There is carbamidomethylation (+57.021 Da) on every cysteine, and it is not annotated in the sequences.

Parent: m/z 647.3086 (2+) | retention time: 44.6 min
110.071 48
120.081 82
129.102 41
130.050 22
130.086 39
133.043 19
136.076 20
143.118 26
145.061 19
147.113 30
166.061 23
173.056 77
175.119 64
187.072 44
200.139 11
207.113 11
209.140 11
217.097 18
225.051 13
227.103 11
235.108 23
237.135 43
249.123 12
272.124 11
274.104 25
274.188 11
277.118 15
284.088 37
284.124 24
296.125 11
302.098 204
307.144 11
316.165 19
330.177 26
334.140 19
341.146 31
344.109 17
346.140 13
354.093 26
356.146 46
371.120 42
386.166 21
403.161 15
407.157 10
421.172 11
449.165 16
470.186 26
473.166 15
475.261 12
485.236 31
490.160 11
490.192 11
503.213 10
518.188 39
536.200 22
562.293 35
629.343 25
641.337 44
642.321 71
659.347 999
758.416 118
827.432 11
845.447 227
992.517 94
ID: DGEFSVPSSNVR (99%)
Calculated mass: 1292.5997 Da
Precursor mass error: +2.3 ppm
Bonds covered: 9 of 11
Protein: Paternally-expressed gene 3 protein (PEG3, Q9GZU2)
Peaks accounted for:
| m/z | ion |
|---|---|
| 659.347 | y(6) |
| 845.447 | y(8) |
| 302.098 | b(3) |
| 758.416 | y(7) |
| 992.517 | y(9) |
| 120.081 | imm. F |
| 173.056 | b(2) |
| 642.321 | y(6)-NH3 |
| 175.119 | y(1) |
| 641.337 | y(6)-H2O |
| 187.072 | int(GE) |
| 518.188 | b(5)-H2O |
| 284.088 | b(3)-H2O |
| 562.293 | y(5) |
| 485.236 | int(PSSNV) |
| 330.177 | y(6) 2+ |
| 274.104 | a(3) |
| 235.108 | int(FS) |
| 536.200 | b(5) |
| 386.166 | int(PSSN) |
| 145.061 | a(2) |
| 334.140 | int(GEF) |
| 217.097 | int(FS-H2O) |
| 449.165 | b(4) |
| 277.118 | int(EF) |
| 249.123 | int(EF-CO) |
| 475.261 | y(4) |
| 274.188 | y(2) |
| 207.113 | int(FS-CO) |
| 272.124 | int(PSS) |
| 827.432 | y(8)-H2O |
| 421.172 | a(4) |

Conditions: The specimen is from Homo sapiens. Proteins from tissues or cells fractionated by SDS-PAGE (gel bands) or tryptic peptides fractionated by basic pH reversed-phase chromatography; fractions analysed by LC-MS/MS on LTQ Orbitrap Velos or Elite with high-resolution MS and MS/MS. Sample details: clinical group: histologically normal; time: adult; material: testis; extract: basic reversed-phase peptide fractionation; method: basic reversed-phase fractionation, LTQ Orbitrap Elite; fraction: 21. Protein digestion was performed with trypsin. Method used for fragmentation: HCD.